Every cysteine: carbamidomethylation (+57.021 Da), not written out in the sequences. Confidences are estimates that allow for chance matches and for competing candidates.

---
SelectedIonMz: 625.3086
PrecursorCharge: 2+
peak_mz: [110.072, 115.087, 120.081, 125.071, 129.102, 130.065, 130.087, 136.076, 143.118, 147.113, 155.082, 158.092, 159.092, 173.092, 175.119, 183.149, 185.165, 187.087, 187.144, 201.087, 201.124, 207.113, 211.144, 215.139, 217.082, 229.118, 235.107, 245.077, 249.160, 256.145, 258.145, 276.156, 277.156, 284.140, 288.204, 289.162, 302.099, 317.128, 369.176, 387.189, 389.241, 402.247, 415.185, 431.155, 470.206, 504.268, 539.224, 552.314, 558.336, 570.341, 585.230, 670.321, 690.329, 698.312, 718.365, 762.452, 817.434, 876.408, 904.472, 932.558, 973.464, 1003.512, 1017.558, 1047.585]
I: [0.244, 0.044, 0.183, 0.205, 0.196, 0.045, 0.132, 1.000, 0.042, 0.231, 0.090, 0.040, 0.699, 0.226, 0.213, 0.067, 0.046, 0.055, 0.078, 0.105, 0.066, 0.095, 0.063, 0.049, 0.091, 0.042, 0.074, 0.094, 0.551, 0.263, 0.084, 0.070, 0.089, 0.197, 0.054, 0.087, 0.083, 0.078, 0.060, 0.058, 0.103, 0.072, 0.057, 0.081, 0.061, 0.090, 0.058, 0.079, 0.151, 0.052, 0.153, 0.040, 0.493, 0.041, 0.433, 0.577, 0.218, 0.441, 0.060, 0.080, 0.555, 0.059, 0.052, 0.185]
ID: YLPWGEDLEK [0.99]
PTMs: none
Formula: C59H84N12O18
Monoisotopic mass: 1248.6027 Da
Mass error: -0.0 ppm
Intensity explained: 58%
Cleavages seen: 7 of 9
Protein match: Dipeptidyl peptidase 3 (SFRICE_014995, A0A2H1V1R4)
Location: 392-401
Species: Spodoptera frugiperda
Observed mass: 1248.603 Da
Matched peaks: 129.102 = y1-H2O | 130.087 = y1-NH3 | 136.076 = imm Y | 147.113 = y1 | 159.092 = imm W | 183.149 = internal-LP-CO | 201.124 = internal-DL-CO | 211.144 = internal-LP | 217.082 = internal-ED-CO | 229.118 = internal-DL | 245.077 = internal-ED | 249.160 = a2 | 256.145 = internal-PW-CO | 258.145 = y2-H2O | 276.156 = y2 | 277.156 = b2 | 284.140 = internal-PW | 302.099 = internal-GED | 389.241 = y3 | 415.185 = internal-GEDL | 470.206 = internal-PWGE | 504.268 = y4 | 585.230 = internal-PWGED | 690.329 = y6 | 698.312 = internal-PWGEDL | 876.408 = y7 | 973.464 = y8

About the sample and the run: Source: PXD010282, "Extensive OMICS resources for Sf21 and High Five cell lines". Species in the dataset: Spodoptera frugiperda and Trichoplusia ni. Sample conditions: strain: Sf21; material: cells; extract: tryptic peptides, high pH reversed-phase prefractionated; method: MaxQuant Andromeda peak list, HCD FTMS. Digestion enzyme: trypsin. Multiply charged fragments may be listed at their singly charged m/z, since the data were charge-deconvoluted.